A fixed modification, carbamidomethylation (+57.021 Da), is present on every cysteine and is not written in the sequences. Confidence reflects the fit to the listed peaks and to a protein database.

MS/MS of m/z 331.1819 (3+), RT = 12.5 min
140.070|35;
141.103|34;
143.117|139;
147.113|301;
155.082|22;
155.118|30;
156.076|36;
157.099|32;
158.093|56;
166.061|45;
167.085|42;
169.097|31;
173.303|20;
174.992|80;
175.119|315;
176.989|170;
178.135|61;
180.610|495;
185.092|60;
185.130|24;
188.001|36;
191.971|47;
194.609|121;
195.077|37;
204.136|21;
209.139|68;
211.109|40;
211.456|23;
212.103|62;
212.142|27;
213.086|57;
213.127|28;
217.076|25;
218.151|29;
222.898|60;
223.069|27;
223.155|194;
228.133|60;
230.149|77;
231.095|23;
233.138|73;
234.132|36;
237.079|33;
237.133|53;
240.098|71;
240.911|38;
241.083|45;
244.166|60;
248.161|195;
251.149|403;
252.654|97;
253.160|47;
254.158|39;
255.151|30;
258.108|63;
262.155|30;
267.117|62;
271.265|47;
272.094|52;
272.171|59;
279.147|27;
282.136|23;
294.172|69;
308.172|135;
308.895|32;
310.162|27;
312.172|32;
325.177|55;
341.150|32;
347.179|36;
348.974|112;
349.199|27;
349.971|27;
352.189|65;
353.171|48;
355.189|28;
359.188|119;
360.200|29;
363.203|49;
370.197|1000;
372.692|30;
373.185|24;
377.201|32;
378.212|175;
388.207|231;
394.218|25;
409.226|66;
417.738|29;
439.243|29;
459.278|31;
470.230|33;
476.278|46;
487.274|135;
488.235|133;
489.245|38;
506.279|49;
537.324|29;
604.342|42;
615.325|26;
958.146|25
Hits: {"HLHVQETK": "high, 99%"}
Formula: C43H70N14O13
Precursor error: -0.8 ppm
Bonds covered: 6 of 7
Species: Mus musculus
Precursor neutral mass: 990.524 Da
Order taken from the database: H1-L2
Fragment assignments: b3-H2O+ at 370.197; b2+ at 251.149; y1+ at 147.113; b3+ at 388.207; y2+ at 248.161; a2+ at 223.155; b5++ at 308.172; b4+ at 487.274; y4-NH3+ at 488.235; b3++ at 194.609; y3-H2O+ at 359.188; y2-H2O+ at 230.149; b2-H2O+ at 233.138; int. QE-H2O at 240.098; int. HV-CO at 209.139; int. QE at 258.108; int. VQ at 228.133; parent-H2O+++ at 325.177; int. HV at 237.133; y3+ at 377.201; a4+ at 459.278; b6++ at 372.692; b5+ at 615.325

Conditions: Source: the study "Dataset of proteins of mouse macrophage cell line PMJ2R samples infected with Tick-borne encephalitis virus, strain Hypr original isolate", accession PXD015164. Organisms in this study: Mus musculus and Tick-borne encephalitis virus. Label-free shotgun proteomics of the mouse macrophage cell line PMJ2R infected with tick-borne encephalitis virus strain Hypr, compared with uninfected control cells. Cells were harvested at 2 and 6 days post infection to compare early and late stages of infection with their time-matched controls. Recorded for this sample: strain: PMJ2R macrophage cell line; material: cells; treatment: uninfected control; time: 2 days post infection; medium: RPMI 1640 with 10% fetal bovine serum. The peptides result from digestion with trypsin. Spectra from Q Exactive.